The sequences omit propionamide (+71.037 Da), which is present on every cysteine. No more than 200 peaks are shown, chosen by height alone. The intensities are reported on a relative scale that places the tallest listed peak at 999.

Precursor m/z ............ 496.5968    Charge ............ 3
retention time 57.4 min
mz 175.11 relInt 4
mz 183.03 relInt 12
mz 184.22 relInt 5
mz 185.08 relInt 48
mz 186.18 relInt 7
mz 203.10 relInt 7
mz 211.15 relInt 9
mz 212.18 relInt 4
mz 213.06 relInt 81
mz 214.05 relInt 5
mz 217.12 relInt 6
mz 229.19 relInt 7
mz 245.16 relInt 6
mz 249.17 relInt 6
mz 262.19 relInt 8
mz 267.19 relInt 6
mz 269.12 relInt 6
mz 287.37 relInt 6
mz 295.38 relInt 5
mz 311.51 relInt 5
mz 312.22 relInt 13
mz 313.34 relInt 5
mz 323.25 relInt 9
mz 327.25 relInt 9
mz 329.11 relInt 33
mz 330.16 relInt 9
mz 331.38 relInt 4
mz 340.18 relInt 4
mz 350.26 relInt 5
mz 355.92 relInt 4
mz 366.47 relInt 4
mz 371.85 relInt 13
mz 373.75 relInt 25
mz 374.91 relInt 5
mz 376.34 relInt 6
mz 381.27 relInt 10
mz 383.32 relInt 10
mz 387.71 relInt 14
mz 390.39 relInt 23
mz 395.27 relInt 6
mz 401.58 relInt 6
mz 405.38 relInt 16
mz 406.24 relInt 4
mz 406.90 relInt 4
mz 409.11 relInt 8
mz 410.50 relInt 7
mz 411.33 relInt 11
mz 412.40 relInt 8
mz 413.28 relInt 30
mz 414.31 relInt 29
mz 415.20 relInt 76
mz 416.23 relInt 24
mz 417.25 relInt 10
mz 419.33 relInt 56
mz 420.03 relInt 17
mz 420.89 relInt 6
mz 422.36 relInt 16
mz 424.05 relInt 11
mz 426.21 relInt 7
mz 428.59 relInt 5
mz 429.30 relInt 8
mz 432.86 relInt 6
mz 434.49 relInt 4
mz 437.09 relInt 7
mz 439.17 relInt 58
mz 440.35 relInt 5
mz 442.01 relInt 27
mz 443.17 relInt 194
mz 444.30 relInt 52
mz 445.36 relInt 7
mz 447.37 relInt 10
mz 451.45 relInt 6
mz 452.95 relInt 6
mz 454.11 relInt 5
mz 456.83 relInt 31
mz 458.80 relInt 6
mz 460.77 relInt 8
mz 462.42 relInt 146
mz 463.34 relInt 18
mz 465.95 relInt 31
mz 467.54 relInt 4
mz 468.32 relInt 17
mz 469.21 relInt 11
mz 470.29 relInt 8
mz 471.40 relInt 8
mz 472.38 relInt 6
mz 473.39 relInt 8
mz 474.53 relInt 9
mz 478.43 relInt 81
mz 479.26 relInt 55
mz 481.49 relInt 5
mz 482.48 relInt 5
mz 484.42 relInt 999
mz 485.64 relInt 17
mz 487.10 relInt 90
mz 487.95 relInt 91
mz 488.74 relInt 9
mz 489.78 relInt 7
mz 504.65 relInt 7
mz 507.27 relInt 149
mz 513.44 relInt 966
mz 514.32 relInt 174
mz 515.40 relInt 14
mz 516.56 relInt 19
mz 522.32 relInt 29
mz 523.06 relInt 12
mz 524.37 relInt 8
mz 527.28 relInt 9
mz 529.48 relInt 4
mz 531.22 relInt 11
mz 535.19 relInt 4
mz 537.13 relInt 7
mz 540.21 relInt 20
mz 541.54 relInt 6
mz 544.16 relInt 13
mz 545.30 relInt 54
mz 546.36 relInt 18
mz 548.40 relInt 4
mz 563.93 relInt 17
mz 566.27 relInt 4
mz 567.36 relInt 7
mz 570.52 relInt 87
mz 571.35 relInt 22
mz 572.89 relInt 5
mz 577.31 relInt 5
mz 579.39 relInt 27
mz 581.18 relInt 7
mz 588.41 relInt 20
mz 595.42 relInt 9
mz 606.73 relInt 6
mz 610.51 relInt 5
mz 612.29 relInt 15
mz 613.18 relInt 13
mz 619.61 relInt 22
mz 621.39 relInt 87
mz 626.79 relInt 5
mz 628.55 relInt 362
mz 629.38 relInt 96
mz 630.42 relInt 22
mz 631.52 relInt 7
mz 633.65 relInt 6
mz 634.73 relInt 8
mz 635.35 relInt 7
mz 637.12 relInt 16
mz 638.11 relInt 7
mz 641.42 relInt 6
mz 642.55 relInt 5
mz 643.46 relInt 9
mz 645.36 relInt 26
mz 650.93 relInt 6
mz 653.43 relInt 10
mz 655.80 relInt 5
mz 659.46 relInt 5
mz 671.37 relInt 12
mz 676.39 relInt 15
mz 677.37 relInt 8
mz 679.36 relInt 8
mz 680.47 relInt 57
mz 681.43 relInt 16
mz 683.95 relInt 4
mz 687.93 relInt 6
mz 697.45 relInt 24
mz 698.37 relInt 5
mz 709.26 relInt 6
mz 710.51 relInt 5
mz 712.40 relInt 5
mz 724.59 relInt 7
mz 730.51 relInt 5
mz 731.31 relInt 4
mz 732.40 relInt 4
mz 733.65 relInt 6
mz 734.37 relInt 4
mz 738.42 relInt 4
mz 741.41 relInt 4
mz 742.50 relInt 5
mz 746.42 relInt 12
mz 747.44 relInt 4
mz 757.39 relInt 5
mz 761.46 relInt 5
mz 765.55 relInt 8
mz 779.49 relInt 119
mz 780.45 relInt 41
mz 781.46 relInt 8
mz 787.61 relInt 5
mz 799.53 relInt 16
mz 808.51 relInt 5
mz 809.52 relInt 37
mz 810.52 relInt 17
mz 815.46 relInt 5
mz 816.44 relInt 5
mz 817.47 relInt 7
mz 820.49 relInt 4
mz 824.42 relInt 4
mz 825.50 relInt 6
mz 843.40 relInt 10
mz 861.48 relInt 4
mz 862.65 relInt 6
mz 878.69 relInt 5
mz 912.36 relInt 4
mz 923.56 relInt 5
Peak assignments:
645.36: y7
373.75: y8++ +T
465.95: y10++ +LA
513.44: y5-H2O
507.27: y11-H2O++
621.39: y13-H2O++
439.17: b4-H2O
413.28: b8-H2O++
440.35: b4-H2O isotope
514.32: y5-H2O isotope
Candidate sequences: {"EVDLTLATGGPGMVK": "99%"}
Modifications: none; Elemental formula: C64H110N16O22S; Theoretical neutral mass: 1486.7701 Da; Error: -1.0 ppm; Bonds covered: 3 of 14; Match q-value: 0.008; Protein: Aldehyde-alcohol dehydrogenase (adhE1, Q184F6); Taxon: Clostridioides difficile; Order taken from the database: E1-T5, L6-A7, G9-K15

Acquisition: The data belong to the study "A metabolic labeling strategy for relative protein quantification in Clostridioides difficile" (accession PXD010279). The biological source of the sample is Clostridioides difficile 630. Sample conditions: strain: 630Δerm; material: cells; extract: cytosolic protein fraction; medium: brain heart infusion (BHI) complex medium; time: late exponential phase; internal standard: 15N-labelled cells grown on 15N-CDCM. Digestion was done with trypsin. Acquisition details: instrument LTQ Orbitrap Velos, fragmentation CID. Fragment tolerance: 0.5 m/z.